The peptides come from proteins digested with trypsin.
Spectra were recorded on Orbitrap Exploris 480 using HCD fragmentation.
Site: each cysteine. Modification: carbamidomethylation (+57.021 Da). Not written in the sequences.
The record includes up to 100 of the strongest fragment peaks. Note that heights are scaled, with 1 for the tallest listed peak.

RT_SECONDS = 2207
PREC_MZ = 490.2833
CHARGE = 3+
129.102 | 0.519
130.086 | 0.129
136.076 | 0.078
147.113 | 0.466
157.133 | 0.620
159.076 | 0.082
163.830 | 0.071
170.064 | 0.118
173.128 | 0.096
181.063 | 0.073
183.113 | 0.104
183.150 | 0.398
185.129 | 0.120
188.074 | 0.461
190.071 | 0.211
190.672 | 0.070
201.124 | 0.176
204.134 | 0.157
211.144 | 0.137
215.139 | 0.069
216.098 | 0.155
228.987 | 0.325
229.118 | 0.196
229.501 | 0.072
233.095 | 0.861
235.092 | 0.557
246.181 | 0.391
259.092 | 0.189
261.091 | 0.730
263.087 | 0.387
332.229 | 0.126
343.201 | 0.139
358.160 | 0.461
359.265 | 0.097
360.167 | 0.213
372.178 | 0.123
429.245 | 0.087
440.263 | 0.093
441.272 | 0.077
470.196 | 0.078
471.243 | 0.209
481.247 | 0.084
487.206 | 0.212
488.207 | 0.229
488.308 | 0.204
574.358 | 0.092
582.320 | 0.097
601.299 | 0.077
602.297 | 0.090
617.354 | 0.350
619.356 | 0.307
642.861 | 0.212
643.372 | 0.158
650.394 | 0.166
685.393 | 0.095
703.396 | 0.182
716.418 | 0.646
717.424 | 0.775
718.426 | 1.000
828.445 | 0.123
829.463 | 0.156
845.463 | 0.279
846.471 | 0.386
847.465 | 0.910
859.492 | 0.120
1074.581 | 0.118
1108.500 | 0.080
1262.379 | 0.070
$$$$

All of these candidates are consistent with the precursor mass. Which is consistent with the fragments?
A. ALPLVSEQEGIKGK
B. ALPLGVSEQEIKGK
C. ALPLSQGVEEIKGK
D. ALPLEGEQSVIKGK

C
Number of matched b and y ions: 6 for A, 7 for B, 9 for C and 6 for D.

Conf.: high
Marked peaks:
y1-H2O 129.102
y1-NH3 130.086
y1 147.113
a2 157.133
b2 185.129
y2 204.134
y3 332.229
y6-H2O^2 343.201
y5 574.358
y12^2 642.861
y6-H2O 685.393
y6 703.396
y8 859.492
y10 1074.581